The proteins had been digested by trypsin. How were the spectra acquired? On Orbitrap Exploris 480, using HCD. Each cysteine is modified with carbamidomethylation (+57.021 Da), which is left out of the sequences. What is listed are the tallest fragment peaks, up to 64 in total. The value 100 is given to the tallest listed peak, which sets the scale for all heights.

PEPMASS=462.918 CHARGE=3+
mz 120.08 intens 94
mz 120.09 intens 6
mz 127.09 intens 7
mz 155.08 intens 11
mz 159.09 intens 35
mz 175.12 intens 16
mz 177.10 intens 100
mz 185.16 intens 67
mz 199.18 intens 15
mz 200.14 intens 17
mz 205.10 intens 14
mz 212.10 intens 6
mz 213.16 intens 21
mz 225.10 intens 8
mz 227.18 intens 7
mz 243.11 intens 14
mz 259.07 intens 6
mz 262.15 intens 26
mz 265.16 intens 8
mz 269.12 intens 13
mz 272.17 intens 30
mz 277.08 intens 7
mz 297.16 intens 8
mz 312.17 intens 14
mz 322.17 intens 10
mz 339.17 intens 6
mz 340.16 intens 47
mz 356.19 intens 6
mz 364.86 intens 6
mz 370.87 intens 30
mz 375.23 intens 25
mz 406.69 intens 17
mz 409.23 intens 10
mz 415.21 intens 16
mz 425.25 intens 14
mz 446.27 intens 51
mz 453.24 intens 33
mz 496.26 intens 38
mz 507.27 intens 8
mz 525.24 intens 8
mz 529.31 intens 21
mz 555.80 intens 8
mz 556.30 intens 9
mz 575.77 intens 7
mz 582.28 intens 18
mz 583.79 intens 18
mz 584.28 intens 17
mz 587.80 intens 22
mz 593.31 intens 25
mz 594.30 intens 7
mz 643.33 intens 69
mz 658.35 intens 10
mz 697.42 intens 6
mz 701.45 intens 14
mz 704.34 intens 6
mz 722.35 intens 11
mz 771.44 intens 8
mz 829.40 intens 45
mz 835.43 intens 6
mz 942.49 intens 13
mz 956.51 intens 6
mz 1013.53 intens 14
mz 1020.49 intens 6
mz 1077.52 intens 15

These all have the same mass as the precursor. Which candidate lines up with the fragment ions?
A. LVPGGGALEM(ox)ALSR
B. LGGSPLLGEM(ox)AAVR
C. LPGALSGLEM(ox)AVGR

A, i.e. LVPGGGALEM(ox)ALSR. Compare the matched b and y ions: 11 for A, 1 for B and 1 for C.

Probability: 0.99
Annotation: {"175.12": "y1 +R", "262.15": "y2 +S", "375.23": "y3 +L", "446.27": "y4 +A", "593.31": "y5 +M(ox)", "297.16": "y5++", "722.35": "y6 +E", "835.43": "y7 +L", "1077.52": "y11", "587.80": "y12++ +P", "213.16": "b2 +LV", "529.31": "y5-CH4SO", "265.16": "y5-CH4SO++", "658.35": "y6-CH4SO", "704.34": "y6-H2O", "956.51": "y10-CH4SO", "1013.53": "y11-CH4SO", "555.80": "y12-CH4SO++", "185.16": "a2", "212.10": "internal-PGG", "243.11": "internal-GGGA", "269.12": "internal-PGGG", "340.16": "internal-PGGGA", "453.24": "internal-PGGGAL", "556.30": "y12-CH4SO++ 13C"}